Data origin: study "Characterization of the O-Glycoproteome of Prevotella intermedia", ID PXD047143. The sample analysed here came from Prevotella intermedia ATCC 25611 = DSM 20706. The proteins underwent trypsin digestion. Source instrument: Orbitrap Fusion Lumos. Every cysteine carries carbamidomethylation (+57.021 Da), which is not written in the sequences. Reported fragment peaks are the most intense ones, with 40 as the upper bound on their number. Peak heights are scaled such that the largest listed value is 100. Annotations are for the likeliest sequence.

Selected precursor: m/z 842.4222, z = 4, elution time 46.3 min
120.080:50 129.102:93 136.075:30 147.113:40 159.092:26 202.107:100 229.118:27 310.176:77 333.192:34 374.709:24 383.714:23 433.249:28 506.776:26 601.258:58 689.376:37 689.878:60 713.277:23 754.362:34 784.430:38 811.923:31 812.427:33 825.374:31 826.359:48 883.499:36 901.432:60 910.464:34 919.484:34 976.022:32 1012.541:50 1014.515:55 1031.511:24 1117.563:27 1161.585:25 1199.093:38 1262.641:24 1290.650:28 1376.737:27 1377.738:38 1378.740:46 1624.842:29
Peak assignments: 147.113 -> y1 +K; 310.176 -> y2 +Y; 754.362 -> y6; 901.432 -> y7 +F; 1014.515 -> y8 +L; 1161.585 -> y9 +F; 1262.641 -> y10 +T; 784.430 -> b8; 883.499 -> b9 +V; 1012.541 -> b10 +E; 506.776 -> b10^2; 129.102 -> y1-H2O; 333.192 -> b7-H2O^2; 383.714 -> b8-H2O^2; 433.249 -> b9-H2O^2; 229.118 -> VE internal; 120.080 -> imm. F; 136.075 -> imm. Y; 159.092 -> imm. W
Candidate: GRPAVTTTVEM(ox)FKPDKWGSTFLFTDIDYK
Confidence: very likely
Lower-ranked matches: none
PTMs: oxidation on M11 | Molecular formula: C155H232N36O46S | Calculated mass: 3365.6642 Da | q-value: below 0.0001